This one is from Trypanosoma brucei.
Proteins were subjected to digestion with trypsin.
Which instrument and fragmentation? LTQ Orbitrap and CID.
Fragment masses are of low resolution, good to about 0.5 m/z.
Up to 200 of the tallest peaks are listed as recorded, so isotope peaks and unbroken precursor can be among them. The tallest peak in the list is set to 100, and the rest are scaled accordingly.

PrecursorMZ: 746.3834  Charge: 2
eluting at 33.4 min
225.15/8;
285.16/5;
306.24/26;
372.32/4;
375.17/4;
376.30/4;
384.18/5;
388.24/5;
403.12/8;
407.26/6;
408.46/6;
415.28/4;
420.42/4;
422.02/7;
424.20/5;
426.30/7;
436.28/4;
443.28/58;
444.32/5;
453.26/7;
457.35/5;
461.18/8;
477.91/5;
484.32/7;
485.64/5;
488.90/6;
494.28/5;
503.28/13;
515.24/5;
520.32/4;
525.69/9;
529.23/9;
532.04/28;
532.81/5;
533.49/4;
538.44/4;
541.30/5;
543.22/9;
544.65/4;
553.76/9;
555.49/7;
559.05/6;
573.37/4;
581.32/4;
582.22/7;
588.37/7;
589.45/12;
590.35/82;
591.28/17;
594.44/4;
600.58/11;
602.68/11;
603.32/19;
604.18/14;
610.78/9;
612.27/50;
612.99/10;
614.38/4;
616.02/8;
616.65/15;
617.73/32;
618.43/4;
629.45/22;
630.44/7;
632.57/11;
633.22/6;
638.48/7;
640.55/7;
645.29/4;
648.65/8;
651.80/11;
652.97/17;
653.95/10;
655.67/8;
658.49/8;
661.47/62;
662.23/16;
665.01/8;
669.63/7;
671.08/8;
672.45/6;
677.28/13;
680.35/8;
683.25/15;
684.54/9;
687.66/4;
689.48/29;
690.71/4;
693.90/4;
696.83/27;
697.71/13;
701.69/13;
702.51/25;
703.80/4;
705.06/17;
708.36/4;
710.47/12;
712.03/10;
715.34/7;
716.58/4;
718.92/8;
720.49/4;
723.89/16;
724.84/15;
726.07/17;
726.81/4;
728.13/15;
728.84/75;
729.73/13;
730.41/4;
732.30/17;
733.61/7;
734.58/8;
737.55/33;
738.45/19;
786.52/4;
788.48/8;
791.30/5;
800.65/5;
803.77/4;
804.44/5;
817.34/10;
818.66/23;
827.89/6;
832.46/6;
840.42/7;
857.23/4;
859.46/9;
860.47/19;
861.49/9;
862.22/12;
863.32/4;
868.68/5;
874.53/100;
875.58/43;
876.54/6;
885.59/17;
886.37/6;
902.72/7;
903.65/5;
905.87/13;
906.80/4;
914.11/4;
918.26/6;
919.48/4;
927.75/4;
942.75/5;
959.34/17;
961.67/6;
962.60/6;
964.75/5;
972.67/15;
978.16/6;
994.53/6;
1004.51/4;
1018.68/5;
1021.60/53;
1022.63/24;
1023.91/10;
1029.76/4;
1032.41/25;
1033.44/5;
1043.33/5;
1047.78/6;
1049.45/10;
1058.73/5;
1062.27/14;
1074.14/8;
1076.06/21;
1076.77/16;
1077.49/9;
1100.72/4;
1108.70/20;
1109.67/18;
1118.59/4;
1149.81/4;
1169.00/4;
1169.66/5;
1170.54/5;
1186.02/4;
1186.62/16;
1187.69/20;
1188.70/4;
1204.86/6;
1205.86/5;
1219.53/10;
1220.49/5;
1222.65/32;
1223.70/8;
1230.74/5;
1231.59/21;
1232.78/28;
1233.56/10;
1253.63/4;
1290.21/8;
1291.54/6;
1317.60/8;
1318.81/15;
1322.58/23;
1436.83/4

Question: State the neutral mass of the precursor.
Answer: 1490.752 Da, calculated as (m/z − 1.00728) × 2.

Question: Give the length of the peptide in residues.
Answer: Peptide length = 13 residues.

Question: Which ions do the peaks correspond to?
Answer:
y2 306.24
y3 443.28
y4 590.35
y5 689.48
y7 874.53
y8 1021.60
y9 1108.70
y10 1222.65
y10++ 612.27
y11++ 661.47
b6 618.43
b11 1186.62
y3-NH3 426.30
y4-NH3 573.37
y5-NH3 672.45
y8-NH3 1004.51
b5-H2O 453.26
b8-NH3 786.52
b11-NH3 1169.66
precursor-H2O++ 737.55
y3 isotope 444.32
y4 isotope 591.28
y7 isotope 875.58
y8 isotope 1022.63
y10 isotope 1223.70

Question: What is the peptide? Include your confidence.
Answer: VAVNSFGQVFHMR
Match probability: 99%

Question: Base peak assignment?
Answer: That's y7 at m/z 874.53, in other words the last 7 residues (GQVFHMR), charge 1+.

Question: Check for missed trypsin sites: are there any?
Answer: There are none.

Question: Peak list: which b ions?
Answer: b6 and b11.

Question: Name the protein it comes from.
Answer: RNasePH-like protein exosome-associated protein 1 Rrp42 homologue (TbEAP1, Q4GYW4), residues 294 to 306.